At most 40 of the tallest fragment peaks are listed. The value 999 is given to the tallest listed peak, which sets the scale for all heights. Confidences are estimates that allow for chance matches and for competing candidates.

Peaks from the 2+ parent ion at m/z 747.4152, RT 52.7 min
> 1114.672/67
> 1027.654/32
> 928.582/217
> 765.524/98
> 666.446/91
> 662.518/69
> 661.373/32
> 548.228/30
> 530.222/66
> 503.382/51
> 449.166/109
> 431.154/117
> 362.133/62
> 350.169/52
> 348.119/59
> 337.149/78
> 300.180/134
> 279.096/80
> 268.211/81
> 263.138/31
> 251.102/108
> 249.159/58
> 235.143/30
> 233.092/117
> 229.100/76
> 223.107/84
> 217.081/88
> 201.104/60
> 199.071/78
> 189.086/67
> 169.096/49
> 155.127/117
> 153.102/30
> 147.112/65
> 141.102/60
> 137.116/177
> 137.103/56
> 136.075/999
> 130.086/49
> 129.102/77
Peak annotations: 155.127 -> y1 +K(+8.01); 268.211 -> y2 +L; 503.382 -> y4 +K(+8.01)V; 666.446 -> y5 +Y; 765.524 -> y6 +V; 928.582 -> y7 +Y; 1027.654 -> y8 +V; 1114.672 -> y9 +S; 217.081 -> b2 +ES; 137.116 -> y1-H2O; 199.071 -> b2-H2O; 362.133 -> b3-H2O; 449.166 -> b4-H2O; 548.228 -> b5-H2O; 189.086 -> a2; 223.107 -> int. SY-CO; 233.092 -> int. SY-H2O; 235.143 -> int. VY-CO; 251.102 -> int. SY; 263.138 -> int. VY; 300.180 -> int. YK(+8.01); 350.169 -> int. YSV; 136.075 -> immonium Y
Candidate: ESYSVYVYK(+8.01)VLK(+8.01)
Reliability: confident
PTMs: a heavy SILAC label on K9 and a heavy SILAC label on K12
Elemental formula: C59[13C]12H108N10[15N]4O20
Calculated mass: 1492.8148 Da
Matched intensity: 73%
Bond coverage: 9 of 11
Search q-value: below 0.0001
Precursor neutral mass: 1492.816 Da

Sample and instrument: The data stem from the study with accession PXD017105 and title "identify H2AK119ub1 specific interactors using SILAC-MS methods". Organism: Homo sapiens. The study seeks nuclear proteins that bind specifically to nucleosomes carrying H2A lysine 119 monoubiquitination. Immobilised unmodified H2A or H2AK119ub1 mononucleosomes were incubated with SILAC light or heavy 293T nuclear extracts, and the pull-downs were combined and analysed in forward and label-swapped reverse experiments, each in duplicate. The proteins had been digested by trypsin. The instrument in this experiment was Q Exactive; ions were fragmented by HCD.